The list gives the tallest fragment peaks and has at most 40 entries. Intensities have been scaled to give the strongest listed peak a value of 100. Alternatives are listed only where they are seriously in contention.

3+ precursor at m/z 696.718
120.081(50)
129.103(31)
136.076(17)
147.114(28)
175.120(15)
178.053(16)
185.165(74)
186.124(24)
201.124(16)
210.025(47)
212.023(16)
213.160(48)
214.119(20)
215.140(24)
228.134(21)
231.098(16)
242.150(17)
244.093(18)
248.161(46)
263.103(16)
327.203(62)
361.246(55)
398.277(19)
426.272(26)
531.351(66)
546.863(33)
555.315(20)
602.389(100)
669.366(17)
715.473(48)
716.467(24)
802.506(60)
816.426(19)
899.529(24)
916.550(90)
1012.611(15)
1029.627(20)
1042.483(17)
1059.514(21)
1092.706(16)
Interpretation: VLNVENFDQLNSLAGILTK (high)
Modified residues: none; Elemental formula: C93H154N24O30; Monoisotopic mass: 2087.1263 Da; Intensity explained: 83%; Bond coverage: 14 of 18; Protein: Collagen alpha-6(VI) chain isoform X1 (LOC100535278, A0AC58H351); Observed mass: 2087.132 Da; Peptide ends: one end was not made by the enzyme; Residues whose order the peaks leave open: V1-L2, N6-F7, D8-Q9, G15-I16
Peak labels:
- y1, 147.114
- y2, 248.161
- y3, 361.246
- y5, 531.351
- y6, 602.389
- y7, 715.473
- y8, 802.506
- y9, 916.550
- y10, 1029.627
- b2, 213.160
- b3, 327.203
- b4, 426.272
- b5, 555.315
- b7, 816.426
- b9, 1059.514
- y1-H2O, 129.103
- y9-NH3, 899.529
- y10-NH3, 1012.611
- b9-NH3, 1042.483
- a2, 185.165
- a4, 398.277
- NV-CO internal, 186.124
- SL internal, 201.124
- NV internal, 214.119
- LT internal, 215.140
- LN internal, 228.134
- QL internal, 242.150
- EN internal, 244.093
- FD internal, 263.103
- immonium F, 120.081

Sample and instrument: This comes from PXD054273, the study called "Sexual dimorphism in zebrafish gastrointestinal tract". Sampled organism(s): Danio rerio. Sample details: material: gastrointestinal tract. Cleavage enzyme: trypsin. Instrument used: Q Exactive HF. Fragmentation used: HCD.